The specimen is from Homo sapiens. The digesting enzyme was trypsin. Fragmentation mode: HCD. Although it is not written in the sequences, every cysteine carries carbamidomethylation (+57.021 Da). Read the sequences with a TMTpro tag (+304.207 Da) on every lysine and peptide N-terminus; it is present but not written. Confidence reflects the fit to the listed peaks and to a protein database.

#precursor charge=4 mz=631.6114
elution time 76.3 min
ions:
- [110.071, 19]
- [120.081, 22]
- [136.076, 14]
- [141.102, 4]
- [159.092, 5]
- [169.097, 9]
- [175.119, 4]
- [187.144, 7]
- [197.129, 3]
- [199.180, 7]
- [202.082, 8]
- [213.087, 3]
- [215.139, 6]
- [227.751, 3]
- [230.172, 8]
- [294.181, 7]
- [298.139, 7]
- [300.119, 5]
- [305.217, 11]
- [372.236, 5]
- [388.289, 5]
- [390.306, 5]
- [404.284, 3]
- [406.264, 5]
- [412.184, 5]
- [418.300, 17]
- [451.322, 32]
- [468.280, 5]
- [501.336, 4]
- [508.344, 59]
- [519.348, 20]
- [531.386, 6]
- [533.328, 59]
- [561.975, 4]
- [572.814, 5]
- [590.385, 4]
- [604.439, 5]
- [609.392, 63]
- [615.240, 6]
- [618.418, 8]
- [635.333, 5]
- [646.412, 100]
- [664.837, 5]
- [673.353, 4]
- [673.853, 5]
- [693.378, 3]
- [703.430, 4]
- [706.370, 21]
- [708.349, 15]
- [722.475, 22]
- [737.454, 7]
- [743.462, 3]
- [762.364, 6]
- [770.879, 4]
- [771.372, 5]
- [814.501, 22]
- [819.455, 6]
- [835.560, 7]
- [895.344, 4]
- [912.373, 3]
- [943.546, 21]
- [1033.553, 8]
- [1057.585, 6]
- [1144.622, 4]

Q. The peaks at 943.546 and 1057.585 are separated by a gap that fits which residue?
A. The observed gap, 114.039, agrees with the residue mass of asparagine (N), 114.043.

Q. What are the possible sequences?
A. IDLPAENSNSETIIITGK (almost certain, 99%)

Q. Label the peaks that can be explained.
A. int. PA-CO (141.102); int. PA (169.097); int. TI-CO (187.144); int. TI-H2O (197.129); int. NS (202.082); int. TI (215.139); int. PAE (298.139); whole tag (305.217); a1+ (390.306); int. PAEN (412.184); b1+ (418.300); y1+ (451.322); y2+ (508.344); b2+ (533.328); y3+ (609.392); a3+ (618.418); b3+ (646.412); y4+ (722.475); b4+ (743.462); b5+ (814.501); y5+ (835.560); b6+ (943.546); b7+ (1057.585); b8+ (1144.622)